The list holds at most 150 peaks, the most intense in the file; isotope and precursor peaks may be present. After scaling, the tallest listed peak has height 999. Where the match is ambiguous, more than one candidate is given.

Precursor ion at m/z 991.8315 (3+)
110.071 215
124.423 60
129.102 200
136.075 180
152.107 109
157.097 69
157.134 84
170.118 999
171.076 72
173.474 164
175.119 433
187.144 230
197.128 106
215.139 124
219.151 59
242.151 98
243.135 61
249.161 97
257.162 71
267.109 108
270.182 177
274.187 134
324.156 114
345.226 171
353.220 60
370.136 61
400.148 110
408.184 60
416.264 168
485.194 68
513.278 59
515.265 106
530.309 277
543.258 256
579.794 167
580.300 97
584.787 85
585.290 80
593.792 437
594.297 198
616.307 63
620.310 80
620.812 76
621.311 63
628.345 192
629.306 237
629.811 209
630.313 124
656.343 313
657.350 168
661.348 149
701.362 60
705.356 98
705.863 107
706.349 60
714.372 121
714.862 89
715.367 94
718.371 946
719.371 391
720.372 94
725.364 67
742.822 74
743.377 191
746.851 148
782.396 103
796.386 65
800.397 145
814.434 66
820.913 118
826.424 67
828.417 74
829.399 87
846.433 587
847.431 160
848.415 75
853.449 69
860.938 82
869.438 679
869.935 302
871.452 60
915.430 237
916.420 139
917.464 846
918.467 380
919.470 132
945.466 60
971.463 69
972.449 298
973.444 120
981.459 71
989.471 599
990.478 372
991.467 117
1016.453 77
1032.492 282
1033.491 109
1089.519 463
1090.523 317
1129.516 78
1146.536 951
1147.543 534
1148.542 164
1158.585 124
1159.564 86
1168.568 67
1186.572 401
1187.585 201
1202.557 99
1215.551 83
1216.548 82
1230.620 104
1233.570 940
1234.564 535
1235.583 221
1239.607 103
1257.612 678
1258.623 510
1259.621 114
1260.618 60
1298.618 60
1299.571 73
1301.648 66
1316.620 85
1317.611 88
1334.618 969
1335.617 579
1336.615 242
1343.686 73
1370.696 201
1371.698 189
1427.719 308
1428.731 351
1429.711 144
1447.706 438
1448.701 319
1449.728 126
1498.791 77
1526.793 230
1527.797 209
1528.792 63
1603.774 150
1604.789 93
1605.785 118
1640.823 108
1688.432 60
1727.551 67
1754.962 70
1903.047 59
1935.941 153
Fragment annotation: 175.119: y(1) +R; 274.187: y(2) +V; 345.226: y(3) +A; 416.264: y(4) +A; 530.309: y(5) +N; 661.348: y(6) +M; 718.371: y(7) +G; 846.433: y(8) +Q; 917.464: y(9) +A; 1032.492: y(10) +D; 1089.519: y(11) +G; 1146.536: y(12) +G; 1233.570: y(13) +S; 1334.618: y(14) +T; 1447.706: y(15) +L; 1603.774: y(17) +GV; 1159.564: y(24)^2; 543.258: b(4); 656.343: b(5) +L; 743.377: b(6) +S; 800.397: b(7) +G; 915.430: b(8) +D; 972.449: b(9) +G; 1186.572: b(10) +K[hydroxyisobutyryl]; 593.792: b(10)^2; 1257.612: b(11) +A; 629.306: b(11)^2; 1370.696: b(12) +I; 1427.719: b(13) +G; 714.372: b(13)^2; 1526.793: b(14) +V; 257.162: y(2)-NH3; 513.278: y(5)-NH3; 829.399: y(8)-NH3; 1129.516: y(12)-NH3; 1215.551: y(13)-H2O; 1316.620: y(14)-H2O; 1317.611: y(14)-NH3; 1429.711: y(15)-H2O; 725.364: b(6)-H2O; 782.396: b(7)-H2O; 1168.568: b(10)-H2O; 584.787: b(10)-H2O^2; 1239.607: b(11)-H2O; 620.310: b(11)-H2O^2; 705.356: b(13)-H2O^2; 705.863: b(13)-NH3^2; 249.161: a(2); 515.265: a(4); 628.345: a(5); 1158.585: a(10); 1498.791: a(14); 129.102: int(GV-CO); 157.097: int(GV); 187.144: int(LT-CO); 197.128: int(LT-H2O); 215.139: int(LT); 242.151: int(AIG); 243.135: int(LE); 267.109: int(EH); 270.182: int(IGV); 110.071: Imm-H; 136.075: Imm-Y; 585.290: b(10)-H2O^2 13C; 594.297: b(10)^2 13C; 620.812: b(11)-H2O^2 13C; 621.311: b(11)-H2O^2 13C2; 629.811: b(11)^2 13C; 630.313: b(11)^2 13C2; 657.350: b(5) 13C; 719.371: y(7) 13C; 720.372: y(7) 13C2; 847.431: y(8) 13C; 918.467: y(9) 13C; 919.470: y(9) 13C2; 973.444: b(9) 13C; 1033.491: y(10) 13C; 1090.523: y(11) 13C; 1147.543: y(12) 13C; 1148.542: y(12) 13C2; 1187.585: b(10) 13C; 1216.548: y(13)-H2O 13C; 1234.564: y(13) 13C; 1258.623: b(11) 13C; 1259.621: b(11) 13C2; 1260.618: b(11) 13C3; 1335.617: y(14) 13C; 1336.615: y(14) 13C2; 1371.698: b(12) 13C; 1428.731: b(13) 13C; 1448.701: y(15) 13C; 1527.797: b(14) 13C; 1528.792: b(14) 13C2; 1604.789: y(17) 13C; 1605.785: y(17) 13C2
Assignment: YLEHLSGDGK[hydroxyisobutyryl]AIGVLTSGGDAQGMNAAVR (90%)
Elemental formula: C126H205N37O44S; Bonds covered: 25 of 28; Observed mass: 2972.473 Da; Residues whose order the peaks leave open: Y1-H4

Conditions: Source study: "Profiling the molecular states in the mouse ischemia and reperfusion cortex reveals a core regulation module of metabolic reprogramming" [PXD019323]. The sample originates from Mus musculus. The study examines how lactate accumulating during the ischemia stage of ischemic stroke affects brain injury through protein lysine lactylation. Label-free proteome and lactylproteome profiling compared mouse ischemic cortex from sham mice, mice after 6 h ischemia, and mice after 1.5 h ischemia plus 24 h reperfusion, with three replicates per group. enzyme=trypsin. Fragmentation was carried out by HCD, with Q Exactive Plus as the instrument.